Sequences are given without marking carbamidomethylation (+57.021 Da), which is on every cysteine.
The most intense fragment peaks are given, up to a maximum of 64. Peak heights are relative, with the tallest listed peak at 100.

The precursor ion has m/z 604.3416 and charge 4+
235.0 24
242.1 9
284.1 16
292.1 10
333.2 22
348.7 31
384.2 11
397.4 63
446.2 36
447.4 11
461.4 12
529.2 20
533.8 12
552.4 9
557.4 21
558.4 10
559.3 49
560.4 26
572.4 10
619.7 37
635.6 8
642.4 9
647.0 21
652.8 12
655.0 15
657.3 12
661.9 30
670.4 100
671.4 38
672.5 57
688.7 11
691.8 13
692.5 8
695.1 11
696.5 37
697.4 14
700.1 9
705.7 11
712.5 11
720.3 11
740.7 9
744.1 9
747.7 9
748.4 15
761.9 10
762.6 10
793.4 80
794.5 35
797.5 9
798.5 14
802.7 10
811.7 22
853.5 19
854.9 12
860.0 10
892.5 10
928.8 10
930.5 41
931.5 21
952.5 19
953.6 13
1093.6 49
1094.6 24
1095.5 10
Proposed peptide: TAERVLPYYKSTIVPHILKGE (99%)
Molecular formula: C112H180N28O31 | Mass error: +0.2 ppm | Share of listed intensity explained: 60% | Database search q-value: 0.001 | Taxon: Schizosaccharomyces pombe | Specificity: one end was not made by the enzyme | Residues whose order the peaks leave open: T1-V5, K10-S11, T12-I13, K19-E21
Peak assignments: 333.2 is y(3); 348.7 is y(6)++; 384.2 is b(7)++; 397.4 is y(7)++; 446.2 is y(4); 557.4 is b(5); 558.4 is b(5) isotope; 559.3 is y(5); 619.7 is b(16)+++; 642.4 is a(6); 655.0 is b(11)++; 670.4 is b(6); 671.4 is b(6) isotope; 696.5 is y(6); 697.4 is y(6) isotope; 761.9 is b(13)++; 793.4 is y(7); 794.5 is y(7) isotope; 811.7 is b(14)++; 860.0 is b(15)++; 892.5 is y(8); 928.8 is b(16)++; 930.5 is b(8); 931.5 is b(8) isotope; 1093.6 is b(9); 1094.6 is b(9) isotope

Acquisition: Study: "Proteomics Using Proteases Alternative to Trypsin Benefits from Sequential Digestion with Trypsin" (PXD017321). The sample derives from Schizosaccharomyces pombe OY26. Recorded for this sample: strain: oy26; material: whole cell lysate; extract: in-gel digest with GluC. Enzyme: Glu-C. The instrument in this experiment was LTQ Orbitrap Elite; ions were fragmented by CID. Fragment tolerance: 0.5 m/z.